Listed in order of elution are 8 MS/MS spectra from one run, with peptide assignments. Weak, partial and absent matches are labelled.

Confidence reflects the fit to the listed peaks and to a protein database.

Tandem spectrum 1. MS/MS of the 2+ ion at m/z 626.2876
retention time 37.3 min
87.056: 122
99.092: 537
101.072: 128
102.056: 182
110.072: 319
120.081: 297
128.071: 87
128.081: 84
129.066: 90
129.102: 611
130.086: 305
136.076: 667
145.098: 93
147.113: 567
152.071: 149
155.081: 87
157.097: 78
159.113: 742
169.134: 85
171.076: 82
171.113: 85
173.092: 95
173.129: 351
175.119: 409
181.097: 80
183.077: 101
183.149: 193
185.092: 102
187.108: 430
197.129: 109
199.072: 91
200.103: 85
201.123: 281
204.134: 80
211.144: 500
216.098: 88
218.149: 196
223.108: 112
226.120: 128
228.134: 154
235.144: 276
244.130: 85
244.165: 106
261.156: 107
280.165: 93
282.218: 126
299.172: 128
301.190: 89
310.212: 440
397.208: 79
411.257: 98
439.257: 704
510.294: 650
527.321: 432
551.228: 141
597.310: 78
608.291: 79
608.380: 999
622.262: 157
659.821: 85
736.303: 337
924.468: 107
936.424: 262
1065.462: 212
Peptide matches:
* SVESINASC[+57.0215]Q[+0.9840]R, 0.98
Monoisotopic mass: 1250.5561 Da | Precursor neutral mass: 1250.561 Da
Annotation: 159.113: a2, 187.108: b2, 175.119: y1, 736.303: y6, 936.424: y8, 1065.462: y9, 102.056: immonium E, 622.262: y5, 551.228: y4, 87.056: immonium N

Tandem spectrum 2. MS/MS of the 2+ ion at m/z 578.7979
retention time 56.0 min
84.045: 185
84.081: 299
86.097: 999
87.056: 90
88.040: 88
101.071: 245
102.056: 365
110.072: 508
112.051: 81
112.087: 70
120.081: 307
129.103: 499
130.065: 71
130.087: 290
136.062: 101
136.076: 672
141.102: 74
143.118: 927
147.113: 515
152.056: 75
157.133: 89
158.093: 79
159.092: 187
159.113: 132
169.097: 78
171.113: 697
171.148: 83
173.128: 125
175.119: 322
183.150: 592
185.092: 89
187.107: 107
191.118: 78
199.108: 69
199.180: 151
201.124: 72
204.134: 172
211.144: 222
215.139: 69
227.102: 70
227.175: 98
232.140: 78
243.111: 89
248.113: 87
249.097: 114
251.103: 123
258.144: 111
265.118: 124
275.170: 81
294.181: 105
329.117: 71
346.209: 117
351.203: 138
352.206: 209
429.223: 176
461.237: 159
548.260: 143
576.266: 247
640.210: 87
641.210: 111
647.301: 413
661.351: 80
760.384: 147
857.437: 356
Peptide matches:
* GLEPLAN[+0.9840]DAQK, 0.99
Monoisotopic mass: 1155.5772 Da | Precursor neutral mass: 1155.581 Da
Annotation: 86.097: immonium L/I, 143.118: a2, 171.113: b2, 147.113: y1, 129.103: y1-H2O, 647.301: y6, 102.056: immonium E, 857.437: y8, 84.081: immonium K-NH3, 130.087: y1-NH3, 576.266: y5, 101.071: immonium Q, 84.045: immonium E-H2O, 429.223: y8++, 461.237: y4, 760.384: y7, 346.209: y3, 258.144: y2-NH3, 88.040: immonium D, 275.170: y2

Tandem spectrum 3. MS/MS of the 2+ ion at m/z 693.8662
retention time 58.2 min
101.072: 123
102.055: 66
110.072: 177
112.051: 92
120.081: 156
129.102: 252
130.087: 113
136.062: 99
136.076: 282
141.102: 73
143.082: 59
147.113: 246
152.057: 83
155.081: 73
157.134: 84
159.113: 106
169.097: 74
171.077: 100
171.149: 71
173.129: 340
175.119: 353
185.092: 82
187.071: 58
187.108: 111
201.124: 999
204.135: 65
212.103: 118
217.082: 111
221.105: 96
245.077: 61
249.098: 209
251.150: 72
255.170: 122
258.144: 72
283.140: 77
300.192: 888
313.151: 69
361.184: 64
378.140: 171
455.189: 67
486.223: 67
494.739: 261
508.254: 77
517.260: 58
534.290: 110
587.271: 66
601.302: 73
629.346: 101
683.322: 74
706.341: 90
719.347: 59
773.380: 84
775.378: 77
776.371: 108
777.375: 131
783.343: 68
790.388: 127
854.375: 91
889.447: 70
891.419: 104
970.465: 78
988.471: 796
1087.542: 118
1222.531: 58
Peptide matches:
* SLVVPNAGDQGTTK, 0.99
Monoisotopic mass: 1385.7151 Da | Precursor neutral mass: 1385.718 Da | Specificity: one end was not made by the enzyme
Annotation: 201.124: b2, 300.192: b3, 988.471: y10, 173.129: a2, 494.739: y10++, 129.102: y1-H2O, 147.113: y1, 777.375: y8, 101.072: immonium Q, 1087.542: y11, 212.103: int PN, 130.087: y1-NH3, 534.290: y5, 891.419: y9, 706.341: y7, 970.465: y10-H2O, 283.140: int PNA, 455.189: int PNAGD, 486.223: y10-NH3++, 517.260: y5-NH3

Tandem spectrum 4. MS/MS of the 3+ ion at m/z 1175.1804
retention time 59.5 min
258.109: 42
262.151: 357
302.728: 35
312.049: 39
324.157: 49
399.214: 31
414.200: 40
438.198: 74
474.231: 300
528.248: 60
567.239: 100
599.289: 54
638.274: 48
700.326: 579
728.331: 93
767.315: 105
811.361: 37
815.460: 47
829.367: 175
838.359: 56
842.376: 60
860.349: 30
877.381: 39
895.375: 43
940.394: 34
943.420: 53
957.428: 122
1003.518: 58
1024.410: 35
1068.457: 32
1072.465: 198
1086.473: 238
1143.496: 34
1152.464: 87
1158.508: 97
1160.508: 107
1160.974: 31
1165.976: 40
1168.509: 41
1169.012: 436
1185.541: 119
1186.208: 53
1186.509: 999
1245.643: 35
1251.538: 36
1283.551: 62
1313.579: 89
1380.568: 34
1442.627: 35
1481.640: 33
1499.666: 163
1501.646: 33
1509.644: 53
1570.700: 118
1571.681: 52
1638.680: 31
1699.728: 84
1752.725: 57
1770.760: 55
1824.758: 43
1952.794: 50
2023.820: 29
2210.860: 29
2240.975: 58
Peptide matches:
* RGGQEAENTENPPENEAEAGEQVEQEPEPDSR with an M+1 precursor, 0.99
Monoisotopic mass: 3521.5051 Da | Precursor neutral mass: 3522.519 Da (M+1 peak)
Annotation: 1186.509: b11, 700.326: y6, 1169.012: y21++, 262.151: y2, 474.231: y4, 1086.473: y9, 1072.465: b10, 829.367: y7, 1499.666: y13, 957.428: y8, 1185.541: y10, 1570.700: y14, 1160.508: b22-H2O++, 567.239: int PPENE, 1158.508: a11, 728.331: b7, 1313.579: y11, 1699.728: y15, 438.198: int ENPP, 1283.551: b12, 528.248: b5, 842.376: b8, 1752.725: b16, 1770.760: y16, 599.289: b6, 943.420: b9, 1509.644: b14, 1952.794: b18, 324.157: int PPE, 638.274: int PPENEA, 258.109: int QE, 1168.509: b11-H2O, 414.200: int GEQV, 877.381: y16-NH3++, 811.361: y7-H2O, 1442.627: y12, 940.394: y8-NH3, 1481.640: y13-H2O, 1068.457: y9-H2O, 399.214: b4, 1160.974: b22-NH3++, 2023.820: b19

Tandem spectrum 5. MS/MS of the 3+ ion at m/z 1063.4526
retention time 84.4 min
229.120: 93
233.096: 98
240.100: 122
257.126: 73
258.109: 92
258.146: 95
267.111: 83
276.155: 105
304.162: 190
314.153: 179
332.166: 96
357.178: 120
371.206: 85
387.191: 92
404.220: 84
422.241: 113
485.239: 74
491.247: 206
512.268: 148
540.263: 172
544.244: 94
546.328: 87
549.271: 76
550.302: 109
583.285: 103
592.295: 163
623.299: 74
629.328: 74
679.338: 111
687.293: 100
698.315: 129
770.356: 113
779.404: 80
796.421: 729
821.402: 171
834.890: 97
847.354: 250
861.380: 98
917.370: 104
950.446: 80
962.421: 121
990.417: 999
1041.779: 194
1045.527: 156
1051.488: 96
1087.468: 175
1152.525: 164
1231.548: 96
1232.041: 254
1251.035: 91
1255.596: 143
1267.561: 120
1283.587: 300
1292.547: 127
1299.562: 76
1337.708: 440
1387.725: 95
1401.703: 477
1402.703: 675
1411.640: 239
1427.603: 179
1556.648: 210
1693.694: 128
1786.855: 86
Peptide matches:
* MTVAHM[+15.9949]WYDETIHEC[+57.0215]DTTETQTSQEK with an M+1 precursor, 0.98
Monoisotopic mass: 3186.3216 Da | Precursor neutral mass: 3187.336 Da (M+1 peak)
Annotation: 847.354: y14++, 1556.648: y13, 491.247: y4, 1041.779: p-CH4SO+++, 1427.603: y12, 314.153: b3-H2O, 1087.468: b9-CH4SO, 540.263: b5, 821.402: y7, 1152.525: y10, 592.295: y5, 512.268: a5, 1693.694: y14, 1267.561: y11, 276.155: y2, 687.293: b6, 233.096: b2, 332.166: b3, 1051.488: y9, 258.146: y2-H2O, 387.191: y3-NH3, 1251.035: y20++, 404.220: y3, 950.446: y8, 623.299: b6-CH4SO

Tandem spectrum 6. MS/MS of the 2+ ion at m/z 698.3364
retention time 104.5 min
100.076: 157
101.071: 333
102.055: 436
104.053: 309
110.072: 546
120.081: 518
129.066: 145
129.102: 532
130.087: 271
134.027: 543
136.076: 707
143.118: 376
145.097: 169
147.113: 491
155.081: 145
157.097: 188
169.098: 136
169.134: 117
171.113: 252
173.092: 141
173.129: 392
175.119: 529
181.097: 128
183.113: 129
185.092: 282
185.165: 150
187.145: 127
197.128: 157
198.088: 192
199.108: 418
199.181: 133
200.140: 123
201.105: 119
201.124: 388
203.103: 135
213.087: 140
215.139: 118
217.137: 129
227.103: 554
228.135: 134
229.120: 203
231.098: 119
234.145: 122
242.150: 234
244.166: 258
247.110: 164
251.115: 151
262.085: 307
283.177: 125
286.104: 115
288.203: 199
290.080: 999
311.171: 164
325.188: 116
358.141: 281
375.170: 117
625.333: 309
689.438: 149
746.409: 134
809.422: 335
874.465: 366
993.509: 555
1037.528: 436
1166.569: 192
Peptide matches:
* MPEYGASLEELR with an M+1 precursor, 0.99
Monoisotopic mass: 1393.6548 Da | Precursor neutral mass: 1394.658 Da (M+1 peak)
Annotation: 136.076: immonium Y, 175.119: y1, 1037.528: y9, 102.055: immonium E, 874.465: y8, 104.053: immonium M, 358.141: b3, 288.203: y2, 1166.569: y10, 746.409: y6, 201.105: a2

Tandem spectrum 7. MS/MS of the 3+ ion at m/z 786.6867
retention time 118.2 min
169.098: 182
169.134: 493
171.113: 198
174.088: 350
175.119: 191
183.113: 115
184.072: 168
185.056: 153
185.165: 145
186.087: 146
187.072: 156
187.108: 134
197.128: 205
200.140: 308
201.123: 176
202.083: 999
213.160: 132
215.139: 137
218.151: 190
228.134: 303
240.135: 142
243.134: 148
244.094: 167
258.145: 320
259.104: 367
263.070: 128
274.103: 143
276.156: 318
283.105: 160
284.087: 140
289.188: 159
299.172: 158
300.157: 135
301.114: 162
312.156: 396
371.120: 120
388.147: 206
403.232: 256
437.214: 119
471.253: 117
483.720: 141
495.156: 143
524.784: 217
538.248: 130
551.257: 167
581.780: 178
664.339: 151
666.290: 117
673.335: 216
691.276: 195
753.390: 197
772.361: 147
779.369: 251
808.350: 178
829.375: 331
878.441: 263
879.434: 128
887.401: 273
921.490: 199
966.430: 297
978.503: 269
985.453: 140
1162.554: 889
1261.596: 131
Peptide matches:
* NSGEPVDM[+15.9949]SYVPVHGAYFDEK with an M+1 precursor, 0.95
Monoisotopic mass: 2356.0318 Da | Precursor neutral mass: 2357.038 Da (M+1 peak)
Annotation: 202.083: b2, 1162.554: y10, 169.134: int PV-CO, 312.156: int PVD, 259.104: b3, 174.088: a2, 829.375: y7, 258.145: y2-H2O, 276.156: y2, 966.430: y8, 887.401: y15++, 388.147: b4, 197.128: int PV, 581.780: y10++, 184.072: b2-H2O, 187.072: int GE, 185.056: b2-NH3, 772.361: y6, 274.103: int SGE, 483.720: y8++, 985.453: y17++, 538.248: y4, 263.070: int DM[+15.9949], 371.120: b4-NH3

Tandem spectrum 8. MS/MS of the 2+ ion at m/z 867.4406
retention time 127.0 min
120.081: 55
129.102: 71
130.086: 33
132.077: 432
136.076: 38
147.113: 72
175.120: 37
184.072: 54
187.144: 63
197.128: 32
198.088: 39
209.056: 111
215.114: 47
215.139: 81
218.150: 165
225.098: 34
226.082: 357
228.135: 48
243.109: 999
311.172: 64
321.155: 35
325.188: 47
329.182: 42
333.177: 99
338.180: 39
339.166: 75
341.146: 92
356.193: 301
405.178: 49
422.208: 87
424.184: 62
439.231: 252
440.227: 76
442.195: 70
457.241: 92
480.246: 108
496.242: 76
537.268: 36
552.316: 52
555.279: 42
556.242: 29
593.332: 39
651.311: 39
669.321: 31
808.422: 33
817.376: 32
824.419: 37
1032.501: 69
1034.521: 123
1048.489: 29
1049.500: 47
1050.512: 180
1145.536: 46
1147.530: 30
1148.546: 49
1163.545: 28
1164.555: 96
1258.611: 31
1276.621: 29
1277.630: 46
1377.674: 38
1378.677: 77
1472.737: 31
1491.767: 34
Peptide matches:
* NQLTINP[+15.9949]ENTIFDAK, 0.70
Precursor neutral mass: 1732.867 Da
Annotation: 243.109: b2, 226.082: b2-NH3, 356.193: b3, 439.231: b4-H2O, 1050.512: y9, 218.150: y2, 480.246: y4, 333.177: y3, 1164.555: y10, 457.241: b4, 215.139: int LT, 1378.677: y12, 339.166: b3-NH3, 147.113: y1, 129.102: y1-H2O, 1032.501: y9-H2O, 311.172: int TIN-H2O, 187.144: int LT-CO, 120.081: immonium F, 552.316: b5-H2O, 228.135: int IN, 215.114: a2, 1277.630: y11, 329.182: int TIN, 338.180: b3-H2O, 593.332: y5, 1491.767: y13, 225.098: b2-H2O, 130.086: y1-NH3, 808.422: y7, 197.128: int LT-H2O, 1147.530: y10-NH3

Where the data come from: Species in the dataset: Caenorhabditis elegans and Homo sapiens. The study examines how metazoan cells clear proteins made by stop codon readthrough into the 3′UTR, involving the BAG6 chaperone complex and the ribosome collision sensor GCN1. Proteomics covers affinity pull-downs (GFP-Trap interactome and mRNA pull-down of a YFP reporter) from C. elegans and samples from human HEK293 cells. The digest was prepared with trypsin. Run on Q Exactive HF, fragmented with HCD.